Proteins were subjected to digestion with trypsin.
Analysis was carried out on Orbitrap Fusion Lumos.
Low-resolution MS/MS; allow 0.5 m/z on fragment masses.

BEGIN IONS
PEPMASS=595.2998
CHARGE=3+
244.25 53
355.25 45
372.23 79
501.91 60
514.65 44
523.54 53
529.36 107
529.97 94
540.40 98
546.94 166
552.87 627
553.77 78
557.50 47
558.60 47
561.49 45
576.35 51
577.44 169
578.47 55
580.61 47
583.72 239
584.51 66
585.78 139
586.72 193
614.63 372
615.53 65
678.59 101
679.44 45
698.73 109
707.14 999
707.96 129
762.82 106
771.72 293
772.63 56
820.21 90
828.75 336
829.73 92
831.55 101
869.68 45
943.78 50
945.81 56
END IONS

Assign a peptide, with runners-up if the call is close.
GANEGQGLGNNFLSHIR, probability 0.99

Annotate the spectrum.
* 372.23 = b4
* 529.36 = y9 2+
* 552.87 = y15 3+
* 585.78 = y10 2+
* 614.63 = y11 2+
* 678.59 = y12 2+
* 707.14 = y13 2+
* 771.72 = y14 2+
* 828.75 = y15 2+

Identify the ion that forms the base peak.
Ion y13 2+ is the peak at m/z 707.14: the last 13 residues (GQGLGNNFLSHIR), charge 2+.

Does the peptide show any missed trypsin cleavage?
No.

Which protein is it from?
Obg-like ATPase 1 (SELMODRAFT_158442, D8SQ90), residues 104 to 120.

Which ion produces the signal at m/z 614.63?
The peak at m/z 614.63 comes from y11 2+, that is, the last 11 residues (GLGNNFLSHIR), charge 2+.